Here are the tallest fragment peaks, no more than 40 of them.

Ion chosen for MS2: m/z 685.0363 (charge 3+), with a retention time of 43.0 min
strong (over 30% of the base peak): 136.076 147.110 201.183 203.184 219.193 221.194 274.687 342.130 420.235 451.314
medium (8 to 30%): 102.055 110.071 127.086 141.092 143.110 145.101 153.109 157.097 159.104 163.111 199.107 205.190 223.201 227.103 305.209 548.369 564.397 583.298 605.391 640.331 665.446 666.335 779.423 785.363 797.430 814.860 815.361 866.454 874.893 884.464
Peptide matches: {"[+304.2054]-DYTLSPEDYTLK[+304.2054]": 0.99}
Intensity explained: 42%
Bonds covered: 7 of 11
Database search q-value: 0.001
Observed mass: 2052.087 Da
Residues the ladder does not order: T3-L4, P6-Y9
Labelled peaks: 451.314 (y1+) | 136.076 (Y immonium) | 420.235 (b1+) | 666.335 (b3-H2O+) | 305.209 (cleaved tag) | 884.464 (b5+) | 583.298 (b2+) | 797.430 (b4+) | 564.397 (y2+) | 866.454 (b5-H2O+) | 665.446 (y3+) | 102.055 (E immonium) | 779.423 (b4-H2O+)

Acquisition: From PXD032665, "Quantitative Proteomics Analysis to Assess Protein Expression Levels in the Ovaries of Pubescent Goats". The sample was taken from Capra hircus. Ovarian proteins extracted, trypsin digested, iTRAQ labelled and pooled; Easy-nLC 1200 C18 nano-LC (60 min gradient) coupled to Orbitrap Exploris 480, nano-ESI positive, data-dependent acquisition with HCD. The sample: strain: Anhui white goat; material: ovary; itraq mix: prepubertal and pubertal ovaries. Digest: trypsin.